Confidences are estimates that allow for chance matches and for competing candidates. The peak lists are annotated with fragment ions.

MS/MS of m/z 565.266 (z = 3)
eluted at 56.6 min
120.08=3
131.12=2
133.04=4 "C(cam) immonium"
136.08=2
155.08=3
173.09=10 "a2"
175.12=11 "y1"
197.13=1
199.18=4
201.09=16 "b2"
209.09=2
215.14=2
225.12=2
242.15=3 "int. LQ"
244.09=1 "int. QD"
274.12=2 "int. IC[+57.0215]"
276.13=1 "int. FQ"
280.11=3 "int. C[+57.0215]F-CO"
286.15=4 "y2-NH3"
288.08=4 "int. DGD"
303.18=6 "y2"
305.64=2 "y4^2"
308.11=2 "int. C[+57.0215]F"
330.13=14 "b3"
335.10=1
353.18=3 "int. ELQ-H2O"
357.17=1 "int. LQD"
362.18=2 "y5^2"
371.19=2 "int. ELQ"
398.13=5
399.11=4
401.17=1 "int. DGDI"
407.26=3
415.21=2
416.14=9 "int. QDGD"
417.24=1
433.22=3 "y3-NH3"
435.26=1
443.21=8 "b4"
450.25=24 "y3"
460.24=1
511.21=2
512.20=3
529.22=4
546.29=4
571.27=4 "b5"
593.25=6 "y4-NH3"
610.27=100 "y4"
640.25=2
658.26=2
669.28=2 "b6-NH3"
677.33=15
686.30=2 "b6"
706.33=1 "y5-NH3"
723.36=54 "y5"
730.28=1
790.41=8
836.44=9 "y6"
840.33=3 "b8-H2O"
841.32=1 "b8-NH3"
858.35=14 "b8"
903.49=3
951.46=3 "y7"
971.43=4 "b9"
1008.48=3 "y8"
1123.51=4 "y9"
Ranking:
1. AEELQDGDIIC[+57.0215]FQR 99%
PTMs: carbamidomethylation on C11 | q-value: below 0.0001 | Species: Sordaria macrospora | Observed mass: 1692.776 Da

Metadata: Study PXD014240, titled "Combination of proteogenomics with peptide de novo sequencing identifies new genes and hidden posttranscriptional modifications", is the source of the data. The sample originates from Sordaria macrospora. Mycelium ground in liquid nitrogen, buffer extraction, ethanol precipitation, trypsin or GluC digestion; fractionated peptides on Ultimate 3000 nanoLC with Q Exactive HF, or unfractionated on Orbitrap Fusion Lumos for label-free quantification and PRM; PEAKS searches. Sample conditions: strain: R19027 (wild type); genotype: wild type; genome: PRJNA391581; material: mycelium; time: 7 days; medium: BMM liquid medium; method: trypsin digestion, pH 8. The protein sample was treated with trypsin for digestion.